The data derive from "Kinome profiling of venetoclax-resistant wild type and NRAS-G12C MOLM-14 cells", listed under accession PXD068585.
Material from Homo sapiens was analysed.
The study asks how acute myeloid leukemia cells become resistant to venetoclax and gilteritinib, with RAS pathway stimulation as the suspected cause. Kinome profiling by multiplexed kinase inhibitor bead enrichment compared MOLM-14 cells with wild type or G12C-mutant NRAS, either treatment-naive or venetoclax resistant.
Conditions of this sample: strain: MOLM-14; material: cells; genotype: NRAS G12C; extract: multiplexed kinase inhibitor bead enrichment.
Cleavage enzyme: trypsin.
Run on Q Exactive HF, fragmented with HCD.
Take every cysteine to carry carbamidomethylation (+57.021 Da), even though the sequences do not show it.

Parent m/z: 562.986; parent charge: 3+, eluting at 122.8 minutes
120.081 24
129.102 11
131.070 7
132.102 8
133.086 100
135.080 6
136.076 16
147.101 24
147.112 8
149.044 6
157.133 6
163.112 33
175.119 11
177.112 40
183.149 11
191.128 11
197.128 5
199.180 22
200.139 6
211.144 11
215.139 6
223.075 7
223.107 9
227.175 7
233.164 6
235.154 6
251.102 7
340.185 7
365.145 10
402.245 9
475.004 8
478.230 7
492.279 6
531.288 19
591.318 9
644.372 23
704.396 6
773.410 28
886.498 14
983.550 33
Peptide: LLSYNLPLELENLR
Match confidence: 0.99
Modified residues: none
Formula: C77H127N19O23
Calculated monoisotopic mass: 1685.9352 Da
Cleavages seen: 9 of 13
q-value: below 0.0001
Organism: Homo sapiens
Order not shown by the fragments: S3-N5, N12-L13
Fragment matches:
- 175.119: y1
- 402.245: y3
- 531.288: y4
- 644.372: y5
- 773.410: y6
- 886.498: y7
- 983.550: y8
- 492.279: y8²⁺
- 227.175: b2
- 591.318: b5
- 704.396: b6
- 199.180: a2
- 340.185: internal PLE
- 365.145: internal SYN
- 478.230: internal LSYN
- 136.076: immonium Y